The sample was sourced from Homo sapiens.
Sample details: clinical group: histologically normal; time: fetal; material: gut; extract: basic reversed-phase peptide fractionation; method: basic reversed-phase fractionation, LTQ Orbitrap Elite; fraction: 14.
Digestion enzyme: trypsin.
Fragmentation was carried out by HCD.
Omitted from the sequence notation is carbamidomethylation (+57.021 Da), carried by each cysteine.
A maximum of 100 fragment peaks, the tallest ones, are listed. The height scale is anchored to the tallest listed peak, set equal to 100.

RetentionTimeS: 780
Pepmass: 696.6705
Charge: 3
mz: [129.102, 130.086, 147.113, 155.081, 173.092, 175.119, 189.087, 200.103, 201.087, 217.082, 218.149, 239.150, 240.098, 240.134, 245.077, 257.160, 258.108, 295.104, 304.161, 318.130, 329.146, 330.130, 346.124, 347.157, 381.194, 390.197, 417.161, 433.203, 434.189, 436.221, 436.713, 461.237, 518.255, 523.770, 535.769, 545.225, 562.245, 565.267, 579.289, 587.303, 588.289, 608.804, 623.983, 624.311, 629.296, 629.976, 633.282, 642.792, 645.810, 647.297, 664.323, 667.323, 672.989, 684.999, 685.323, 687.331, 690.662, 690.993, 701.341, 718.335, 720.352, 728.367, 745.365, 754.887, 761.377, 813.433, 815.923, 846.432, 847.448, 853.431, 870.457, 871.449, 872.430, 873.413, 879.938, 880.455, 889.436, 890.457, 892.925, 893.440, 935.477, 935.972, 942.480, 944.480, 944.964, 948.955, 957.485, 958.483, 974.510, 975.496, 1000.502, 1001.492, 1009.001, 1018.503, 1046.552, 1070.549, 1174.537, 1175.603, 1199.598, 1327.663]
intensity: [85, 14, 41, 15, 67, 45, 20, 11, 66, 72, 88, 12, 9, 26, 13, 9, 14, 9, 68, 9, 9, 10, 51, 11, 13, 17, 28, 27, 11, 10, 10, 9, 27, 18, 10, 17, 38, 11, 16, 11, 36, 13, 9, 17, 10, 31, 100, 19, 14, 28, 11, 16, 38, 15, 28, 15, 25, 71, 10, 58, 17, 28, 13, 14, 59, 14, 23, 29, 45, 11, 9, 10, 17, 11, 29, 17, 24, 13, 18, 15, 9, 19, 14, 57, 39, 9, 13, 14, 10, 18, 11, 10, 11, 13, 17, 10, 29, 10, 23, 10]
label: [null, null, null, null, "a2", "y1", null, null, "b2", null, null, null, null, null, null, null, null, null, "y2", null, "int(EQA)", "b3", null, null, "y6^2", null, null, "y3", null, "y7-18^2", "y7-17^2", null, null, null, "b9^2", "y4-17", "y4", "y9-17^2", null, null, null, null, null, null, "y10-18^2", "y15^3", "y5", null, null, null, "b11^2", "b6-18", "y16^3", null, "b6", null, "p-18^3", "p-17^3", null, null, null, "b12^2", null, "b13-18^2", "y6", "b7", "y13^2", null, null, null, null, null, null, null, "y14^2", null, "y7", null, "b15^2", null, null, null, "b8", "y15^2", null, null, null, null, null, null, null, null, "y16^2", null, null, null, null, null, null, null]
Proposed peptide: AEEQARKEQEQKAEEER
Estimated confidence: 0.99
Other contenders: none in contention
Modifications: none | Mass error: +0.8 ppm | Bonds covered: 15 of 16 | Species: Homo sapiens | Order not fixed by the main ion series: A5-R6